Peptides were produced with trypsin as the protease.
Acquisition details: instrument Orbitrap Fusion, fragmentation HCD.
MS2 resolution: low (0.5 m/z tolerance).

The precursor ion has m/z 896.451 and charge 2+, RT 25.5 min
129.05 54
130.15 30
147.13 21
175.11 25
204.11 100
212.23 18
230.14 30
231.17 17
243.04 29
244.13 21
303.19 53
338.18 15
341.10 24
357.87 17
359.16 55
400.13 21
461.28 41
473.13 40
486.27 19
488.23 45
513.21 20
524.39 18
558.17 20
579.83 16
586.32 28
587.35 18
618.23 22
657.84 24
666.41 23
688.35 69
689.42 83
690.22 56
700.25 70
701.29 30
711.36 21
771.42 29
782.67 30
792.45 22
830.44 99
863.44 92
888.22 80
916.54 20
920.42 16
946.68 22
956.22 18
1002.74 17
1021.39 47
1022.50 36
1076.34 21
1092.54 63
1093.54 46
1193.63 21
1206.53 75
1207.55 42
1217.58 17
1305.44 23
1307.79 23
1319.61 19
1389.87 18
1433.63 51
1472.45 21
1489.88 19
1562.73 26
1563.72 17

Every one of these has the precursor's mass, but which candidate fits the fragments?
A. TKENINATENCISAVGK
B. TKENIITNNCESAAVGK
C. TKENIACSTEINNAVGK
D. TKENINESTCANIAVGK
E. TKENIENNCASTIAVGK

Selected: A, TKENINATENCISAVGK.

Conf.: 99%
Ion assignments: 129.05 is y1-H2O+, 147.13 is y1+, 204.11 is y2+, 212.23 is b2-H2O+, 230.14 is b2+, 303.19 is y3+, 341.10 is b3-H2O+, 359.16 is b3+, 461.28 is y5+, 473.13 is b4+, 558.17 is b10++ or a5+, 586.32 is b5+, 666.41 is b12++, 700.25 is b6+, 701.29 is b6+ iso1, 771.42 is b7+, 888.22 is parent-NH3++, 920.42 is y9+, 1021.39 is y10+, 1022.50 is y10+ iso1, 1092.54 is y11+, 1093.54 is y11+ iso1, 1206.53 is y12+, 1207.55 is y12+ iso1, 1319.61 is y13+, 1433.63 is y14+, 1562.73 is y15+, 1563.72 is y15+ iso1